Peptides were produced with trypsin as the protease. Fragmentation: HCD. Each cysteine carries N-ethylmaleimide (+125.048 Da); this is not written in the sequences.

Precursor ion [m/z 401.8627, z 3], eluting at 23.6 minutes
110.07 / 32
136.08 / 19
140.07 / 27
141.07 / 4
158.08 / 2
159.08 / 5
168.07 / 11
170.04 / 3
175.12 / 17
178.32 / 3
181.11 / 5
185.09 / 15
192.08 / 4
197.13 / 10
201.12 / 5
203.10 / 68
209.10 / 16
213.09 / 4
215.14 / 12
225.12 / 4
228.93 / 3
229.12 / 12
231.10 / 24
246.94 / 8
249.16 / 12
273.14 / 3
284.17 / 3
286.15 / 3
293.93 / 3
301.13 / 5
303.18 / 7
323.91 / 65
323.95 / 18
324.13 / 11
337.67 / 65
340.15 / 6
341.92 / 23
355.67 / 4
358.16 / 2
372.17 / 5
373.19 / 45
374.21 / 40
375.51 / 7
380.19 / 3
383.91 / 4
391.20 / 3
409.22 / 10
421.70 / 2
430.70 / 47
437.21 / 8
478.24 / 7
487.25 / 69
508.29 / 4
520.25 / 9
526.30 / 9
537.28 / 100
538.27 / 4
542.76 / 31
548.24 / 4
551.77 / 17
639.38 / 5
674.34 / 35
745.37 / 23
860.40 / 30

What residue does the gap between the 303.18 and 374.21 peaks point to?
The gap comes to 71.03. The residue that fits is alanine (A), residue mass 71.04.

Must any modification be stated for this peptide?
None.

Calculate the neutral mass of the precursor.
Computed: 1202.566 Da. Method: (m/z − 1.00728) × 3.

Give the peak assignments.
ion	m/z
immonium H	110.07
immonium Y	136.08
y1	175.12
AH-CO internal	181.11
LD-CO internal	201.12
a2	203.10
AH internal	209.10
b2-H2O	213.09
LD internal	229.12
b2	231.10
HY-CO internal	273.14
y2-NH3	286.15
HY internal	301.13
y2	303.18
DAH internal	324.13
y5(2+)	337.67
ELD-H2O internal	340.15
ELD internal	358.16
AHY internal	372.17
y6(2+)	373.19
y3	374.21
y7-H2O(2+)	421.70
y7(2+)	430.70
LDAH internal	437.21
y8-H2O(2+)	478.24
y8(2+)	487.25
y4-NH3	520.25
y4	537.28
y9-H2O(2+)	542.76
y9(2+)	551.77
y5	674.34
y6	745.37
y7	860.40

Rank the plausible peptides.
TELDAHYAQR
Estimated confidence: 99%

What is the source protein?
RHTO0S02e10022g1_1 (RHTO0S_02e10022g, A0A061AQP9, Rhodotorula toruloides), residues 25 to 34 (other genes whose proteins hold it: 2).